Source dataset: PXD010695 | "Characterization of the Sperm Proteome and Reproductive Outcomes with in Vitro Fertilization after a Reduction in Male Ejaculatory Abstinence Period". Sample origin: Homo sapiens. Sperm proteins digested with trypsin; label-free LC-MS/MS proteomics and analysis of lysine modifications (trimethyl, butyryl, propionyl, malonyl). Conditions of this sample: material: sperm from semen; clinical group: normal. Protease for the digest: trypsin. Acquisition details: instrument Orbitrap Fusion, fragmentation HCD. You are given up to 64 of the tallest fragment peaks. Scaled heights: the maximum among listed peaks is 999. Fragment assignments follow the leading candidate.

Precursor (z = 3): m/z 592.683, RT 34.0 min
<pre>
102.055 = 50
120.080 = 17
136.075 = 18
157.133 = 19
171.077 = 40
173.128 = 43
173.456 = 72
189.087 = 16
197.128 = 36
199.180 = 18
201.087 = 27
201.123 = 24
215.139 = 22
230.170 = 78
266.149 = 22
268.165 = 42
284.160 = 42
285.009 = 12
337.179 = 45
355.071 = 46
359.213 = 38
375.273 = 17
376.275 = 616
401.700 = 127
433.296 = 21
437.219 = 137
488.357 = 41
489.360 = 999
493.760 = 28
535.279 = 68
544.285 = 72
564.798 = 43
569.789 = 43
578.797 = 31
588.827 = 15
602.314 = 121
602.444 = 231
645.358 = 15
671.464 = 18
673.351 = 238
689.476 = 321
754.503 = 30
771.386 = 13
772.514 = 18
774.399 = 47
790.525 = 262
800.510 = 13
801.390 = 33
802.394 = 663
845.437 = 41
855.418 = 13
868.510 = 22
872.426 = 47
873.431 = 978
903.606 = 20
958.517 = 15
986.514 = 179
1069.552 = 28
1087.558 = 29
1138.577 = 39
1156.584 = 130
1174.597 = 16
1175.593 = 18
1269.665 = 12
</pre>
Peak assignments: 376.275 y1 +K[+229.1629], 489.360 y2 +I, 602.444 y3 +L, 689.476 y4 +S, 790.525 y5 +T, 903.606 y6 +L, 359.213 b1 +[+229.1629]-E, 602.314 b3 +WG, 673.351 b4 +A, 802.394 b5 +E, 873.431 b6 +A, 986.514 b7 +L, 1087.558 b8 +T, 1174.597 b9 +S, 671.464 y4-H2O, 772.514 y5-H2O, 855.418 b6-H2O, 1069.552 b8-H2O, 1156.584 b9-H2O, 1269.665 b10-H2O, 645.358 a4, 774.399 a5, 845.437 a6, 958.517 a7, 171.077 int. TS-H2O, 173.128 int. SL-CO, 189.087 int. TS, 197.128 int. LT-H2O, 201.087 int. AE, 201.123 int. SL, 215.139 int. LT, 102.055 imm E, 230.170 cleaved tag, 1175.593 b9 isotope
Match: [+229.1629]-EWGAEALTSLIK[+229.1629] (99%)
Chemical formula: C76[13C]8H136N16[15N]2O23; Monoisotopic mass: 1775.0235 Da; Matched intensity: 82%; Organism: Homo sapiens; Observed mass: 1775.027 Da; Order not shown by the fragments: W2-G3